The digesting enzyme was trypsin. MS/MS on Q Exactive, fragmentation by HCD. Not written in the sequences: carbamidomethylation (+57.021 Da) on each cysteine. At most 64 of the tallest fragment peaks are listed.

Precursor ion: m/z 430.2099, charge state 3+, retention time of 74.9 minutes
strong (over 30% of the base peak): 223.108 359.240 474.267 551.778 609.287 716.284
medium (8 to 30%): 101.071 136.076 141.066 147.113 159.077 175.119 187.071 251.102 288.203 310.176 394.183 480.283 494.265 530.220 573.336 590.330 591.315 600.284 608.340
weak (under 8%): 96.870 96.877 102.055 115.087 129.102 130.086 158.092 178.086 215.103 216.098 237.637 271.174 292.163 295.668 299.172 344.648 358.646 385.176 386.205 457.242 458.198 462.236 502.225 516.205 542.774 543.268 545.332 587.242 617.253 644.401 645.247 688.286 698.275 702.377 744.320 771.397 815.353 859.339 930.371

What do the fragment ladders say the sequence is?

Precursor at m/z 430.2099 and 3+, hence neutral mass 1287.608 Da.

y series, reading in from the C-terminus, initial value water plus a proton (19.018):
y1 175.119: +156.101 = R
y2 288.203: +113.084 = L/I
y3 359.240: +71.037 = A
y4 474.267: +115.027 = D
y5 573.336: +99.069 = V
y6 702.377: +129.041 = E
Remainder from the last y ion to MH+: 586.24 = an unread stretch

Stepping through the b ions from the N-terminus, beginning from a proton (1.007):
b ion 187.071: +186.064 = perhaps W, or A + D, or E + G (order unknown)
b ion 458.198: +271.127 = perhaps D + R (order unknown)
b ion 587.242: +129.044 = E
b ion 716.284: +129.042 = E
b ion 815.353: +99.069 = V

Together the steps give [186.064 Da][271.127 Da]EEVDALR, with each open stretch written as its mass. L = Leu or Ile.

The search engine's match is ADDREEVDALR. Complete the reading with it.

186.064: AD, 186.064 by calculation
271.127: DR, 271.128 by calculation
Peptide mass: 1287.606 Da (calculated).

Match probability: 99%
Fragment matches: {"immonium E": 102.055, "y1-17": 158.092, "a2": 159.077, "y1": 175.119, "b2": 187.071, "int(VD)": 215.103, "y4^2": 237.637, "y2-17": 271.174, "y2": 288.203, "b6^2": 358.646, "y3": 359.240, "y4-17": 457.242, "b4": 458.198, "y4": 474.267, "y8^2": 494.265, "int(DDRE)": 516.205, "int(DREE)": 530.220, "y9-18^2": 542.774, "y9-17^2": 543.268, "y9^2": 551.778, "y5": 573.336, "b5": 587.242, "y10-18^2": 600.284, "y10^2": 609.287, "a6": 688.286, "b6-18": 698.275, "y6": 702.377, "b6": 716.284, "b7": 815.353}